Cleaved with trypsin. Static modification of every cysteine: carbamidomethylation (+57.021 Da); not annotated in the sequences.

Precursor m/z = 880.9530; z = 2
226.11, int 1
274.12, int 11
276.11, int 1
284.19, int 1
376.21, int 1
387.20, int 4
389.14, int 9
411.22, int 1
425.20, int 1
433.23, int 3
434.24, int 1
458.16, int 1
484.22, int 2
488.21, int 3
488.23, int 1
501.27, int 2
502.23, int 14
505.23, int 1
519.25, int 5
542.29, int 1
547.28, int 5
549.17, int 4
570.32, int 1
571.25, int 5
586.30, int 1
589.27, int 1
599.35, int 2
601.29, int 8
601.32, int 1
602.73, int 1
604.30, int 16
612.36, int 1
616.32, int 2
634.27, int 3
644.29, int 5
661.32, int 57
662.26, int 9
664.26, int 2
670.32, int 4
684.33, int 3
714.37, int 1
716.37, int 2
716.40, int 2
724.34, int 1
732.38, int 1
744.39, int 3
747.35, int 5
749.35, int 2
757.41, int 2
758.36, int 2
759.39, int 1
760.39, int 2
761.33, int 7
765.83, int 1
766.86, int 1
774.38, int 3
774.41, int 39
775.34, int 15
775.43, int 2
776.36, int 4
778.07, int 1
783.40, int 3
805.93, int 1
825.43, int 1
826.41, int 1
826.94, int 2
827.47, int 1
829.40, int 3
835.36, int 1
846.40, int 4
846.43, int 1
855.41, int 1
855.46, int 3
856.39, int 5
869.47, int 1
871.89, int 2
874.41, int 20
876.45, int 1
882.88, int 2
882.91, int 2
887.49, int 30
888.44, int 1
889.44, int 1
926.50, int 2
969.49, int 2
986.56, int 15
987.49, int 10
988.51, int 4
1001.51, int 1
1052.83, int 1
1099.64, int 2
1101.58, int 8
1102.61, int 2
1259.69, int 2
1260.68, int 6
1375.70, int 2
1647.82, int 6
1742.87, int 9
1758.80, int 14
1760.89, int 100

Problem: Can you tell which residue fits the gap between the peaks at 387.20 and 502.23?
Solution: The gap equals 115.03 and corresponds to aspartate (D), which has a residue mass of 115.03.

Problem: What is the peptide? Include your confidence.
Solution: LCLDCLVILGGNGTQK
Certainty: almost certain
Other contenders: nothing close

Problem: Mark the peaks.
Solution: b2 274.12, y3 376.21, b3 387.20, y4 433.23, b4-H2O 484.22, int. DCLV 488.21, b4 502.23, y5 547.28, y6 604.30, a5 634.27, y7-NH3 644.29, y7 661.32, b5 662.26, y14++ 744.39, a6 747.35, y8 774.41, b6 775.34, b7-H2O 856.39, y9-H2O 869.47, b7 874.41, y9 887.49, b8-H2O 969.49, y10 986.56, b8 987.49, y11 1099.64, y12 1259.69, y15 1647.82, precursor 1760.89

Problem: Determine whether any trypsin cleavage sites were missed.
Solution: Missed cleavages: none.